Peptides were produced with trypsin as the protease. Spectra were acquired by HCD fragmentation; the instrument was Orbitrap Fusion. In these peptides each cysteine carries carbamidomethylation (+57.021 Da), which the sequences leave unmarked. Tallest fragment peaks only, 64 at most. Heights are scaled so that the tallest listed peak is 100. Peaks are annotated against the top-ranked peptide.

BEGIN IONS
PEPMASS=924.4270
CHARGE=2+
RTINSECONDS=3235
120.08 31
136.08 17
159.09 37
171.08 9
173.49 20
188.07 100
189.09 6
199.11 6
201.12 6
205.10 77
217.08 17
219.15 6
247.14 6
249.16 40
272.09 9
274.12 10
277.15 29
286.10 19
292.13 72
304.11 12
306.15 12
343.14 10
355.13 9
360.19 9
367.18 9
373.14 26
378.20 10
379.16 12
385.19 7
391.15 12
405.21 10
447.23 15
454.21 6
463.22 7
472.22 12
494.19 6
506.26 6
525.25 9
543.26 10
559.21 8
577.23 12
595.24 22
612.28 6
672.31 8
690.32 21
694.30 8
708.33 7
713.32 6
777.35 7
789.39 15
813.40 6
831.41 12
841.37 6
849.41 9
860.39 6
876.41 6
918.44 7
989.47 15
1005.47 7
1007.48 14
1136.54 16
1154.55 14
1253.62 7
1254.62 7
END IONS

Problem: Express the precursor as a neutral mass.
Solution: A neutral mass of 1846.839 Da follows from (m/z − 1.00728) × 2.

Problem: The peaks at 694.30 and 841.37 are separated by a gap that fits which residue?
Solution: The gap equals 147.07 and corresponds to phenylalanine (F), which has a residue mass of 147.07.

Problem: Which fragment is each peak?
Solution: 205.10 = y1; 292.13 = y2; 379.16 = y3; 494.19 = y4; 595.24 = y5; 694.30 = y6; 841.37 = y7; 277.15 = b2; 378.20 = b3; 849.41 = b7; 1007.48 = b9; 1154.55 = b10; 1253.62 = b11; 274.12 = y2-H2O; 577.23 = y5-H2O; 360.19 = b3-H2O; 447.23 = b4-H2O; 831.41 = b7-H2O; 918.44 = b8-H2O; 989.47 = b9-H2O; 1136.54 = b10-H2O; 249.16 = a2; 171.08 = internal-TS-H2O; 189.09 = internal-TS; 199.11 = internal-PT; 201.12 = internal-VT; 217.08 = internal-TD; 219.15 = internal-FV-CO; 247.14 = internal-FV; 286.10 = internal-TDS-H2O; 304.11 = internal-TDS; 306.15 = internal-SAF; 391.15 = internal-TDSS; 405.21 = internal-SAFV; 463.22 = internal-FVTD; 472.22 = internal-SPTW; 690.32 = internal-PTWSAF; 120.08 = immonium F; 136.08 = immonium Y; 159.09 = immonium W; 1254.62 = b11 M+1

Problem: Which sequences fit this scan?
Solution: IYTSPTWSAFVTDSSW (almost certain)

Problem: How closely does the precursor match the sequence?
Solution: Referenced to the computed m/z of 924.4280, the error is -1.0 ppm.

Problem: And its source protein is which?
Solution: Galectin-3-binding protein (LGALS3BP, Q08380), residues 408 to 423.

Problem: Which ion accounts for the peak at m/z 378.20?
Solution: The identity of the m/z 378.20 peak is b3: the first 3 residues (IYT), charge 1+.